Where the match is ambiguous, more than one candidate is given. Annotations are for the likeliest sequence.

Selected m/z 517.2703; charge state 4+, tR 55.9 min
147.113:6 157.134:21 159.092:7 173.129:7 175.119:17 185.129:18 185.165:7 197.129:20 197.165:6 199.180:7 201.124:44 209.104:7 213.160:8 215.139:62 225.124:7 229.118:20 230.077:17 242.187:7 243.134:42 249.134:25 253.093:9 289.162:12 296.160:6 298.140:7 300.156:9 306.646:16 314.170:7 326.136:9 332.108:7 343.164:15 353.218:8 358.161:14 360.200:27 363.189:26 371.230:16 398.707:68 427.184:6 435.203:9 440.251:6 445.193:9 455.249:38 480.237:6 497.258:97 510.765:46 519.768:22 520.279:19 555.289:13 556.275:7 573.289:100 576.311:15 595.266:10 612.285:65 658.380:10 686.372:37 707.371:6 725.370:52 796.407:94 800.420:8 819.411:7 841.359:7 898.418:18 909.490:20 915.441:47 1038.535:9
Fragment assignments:
  175.119 y1 +R
  289.162 y2 +N
  360.200 y3 +A
  497.258 y4 +H
  249.134 y4++
  612.285 y5 +D
  306.646 y5++
  725.370 y6 +L
  363.189 y6++
  796.407 y7 +A
  398.707 y7++
  909.490 y8 +I
  455.249 y8++
  1038.535 y9 +E
  519.768 y9++
  576.311 y10++ +L
  242.187 b2 +KL
  371.230 b3 +E
  573.289 b5 +SD
  686.372 b6 +I
  800.420 b7 +N
  915.441 b8 +D
  480.237 y4-NH3
  510.765 y9-H2O++
  353.218 b3-H2O
  440.251 b4-H2O
  898.418 b8-NH3
  658.380 a6
  157.134 internal-IA-CO
  185.129 internal-IA
  201.124 internal-DI-CO
  209.104 internal-HA
  215.139 internal-LE-CO
  225.124 internal-LE-H2O
  229.118 internal-DI
  230.077 internal-ND
  243.134 internal-LE
  253.093 internal-DH
  296.160 internal-EIA-H2O
  300.156 internal-ALD
  314.170 internal-EIA
  332.108 internal-ESD
  343.164 internal-DIN
  358.161 internal-DLE
  445.193 internal-LESD
Leading candidate: KLESDINDLEIALDHANR 0.99
Elemental formula: C87H144N26O32 | Mass error: +3.9 ppm | Explained intensity: 88% | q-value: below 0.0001

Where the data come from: Protein cleavage by trypsin. Fragmentation used: HCD.